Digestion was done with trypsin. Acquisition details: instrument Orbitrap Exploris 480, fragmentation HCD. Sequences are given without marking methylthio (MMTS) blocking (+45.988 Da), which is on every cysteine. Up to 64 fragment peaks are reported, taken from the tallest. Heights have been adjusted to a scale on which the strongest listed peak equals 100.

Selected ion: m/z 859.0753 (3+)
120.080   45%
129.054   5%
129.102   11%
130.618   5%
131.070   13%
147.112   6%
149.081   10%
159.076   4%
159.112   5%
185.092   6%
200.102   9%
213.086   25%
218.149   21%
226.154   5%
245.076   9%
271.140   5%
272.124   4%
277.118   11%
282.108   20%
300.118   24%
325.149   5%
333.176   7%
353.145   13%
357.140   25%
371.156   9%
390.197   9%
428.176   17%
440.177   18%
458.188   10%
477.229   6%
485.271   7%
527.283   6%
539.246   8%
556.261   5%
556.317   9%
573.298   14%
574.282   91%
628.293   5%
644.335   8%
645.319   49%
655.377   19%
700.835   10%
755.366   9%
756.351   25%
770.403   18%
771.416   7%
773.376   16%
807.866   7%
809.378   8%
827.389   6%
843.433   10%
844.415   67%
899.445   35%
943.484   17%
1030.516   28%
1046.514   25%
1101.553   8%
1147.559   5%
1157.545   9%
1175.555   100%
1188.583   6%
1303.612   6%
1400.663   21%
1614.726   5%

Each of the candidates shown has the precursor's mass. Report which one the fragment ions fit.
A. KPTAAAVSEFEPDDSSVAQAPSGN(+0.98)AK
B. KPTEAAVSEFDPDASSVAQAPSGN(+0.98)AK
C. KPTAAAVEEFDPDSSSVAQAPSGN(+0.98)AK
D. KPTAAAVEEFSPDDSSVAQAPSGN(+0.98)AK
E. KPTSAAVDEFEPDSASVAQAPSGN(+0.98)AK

Option E: KPTSAAVDEFEPDSASVAQAPSGN(+0.98)AK. Series b and y, matched ions: 13 for A, 18 for B, 13 for C, 13 for D and 23 for E.

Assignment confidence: 0.99
Fragment ions: 147.112: y1 | 218.149: y2 | 333.176: y3 | 390.197: y4 | 477.229: y5 | 574.282: y6 | 645.319: y7 | 773.376: y8 | 844.415: y9 | 943.484: y10 | 1030.516: y11 | 1101.553: y12 | 1188.583: y13 | 1303.612: y14 | 1400.663: y15 | 700.835: y15 2+ | 226.154: b2 | 485.271: b5 | 655.377: b7 | 770.403: b8 | 899.445: b9 | 1046.514: b10 | 1175.555: b11 | 129.102: y1-H2O | 628.293: y7-NH3 | 755.366: y8-H2O | 756.351: y8-NH3 | 827.389: y9-NH3 | 1157.545: b11-H2O | 1614.726: b16-H2O | 807.866: b16-H2O 2+ | 1147.559: a11 | 159.076: int(SA) | 185.092: int(PS) | 200.102: int(AQ) | 213.086: int(PD) | 245.076: int(DE) | 271.140: int(AQA) | 277.118: int(EF) | 282.108: int(PDS-H2O) | 300.118: int(PDS) | 357.140: int(PSGN(+0.98)) | 371.156: int(PDSA) | 428.176: int(PSGN(+0.98)A) | 458.188: int(PDSAS) | 527.283: int(PTSAAV) | 120.080: immonium F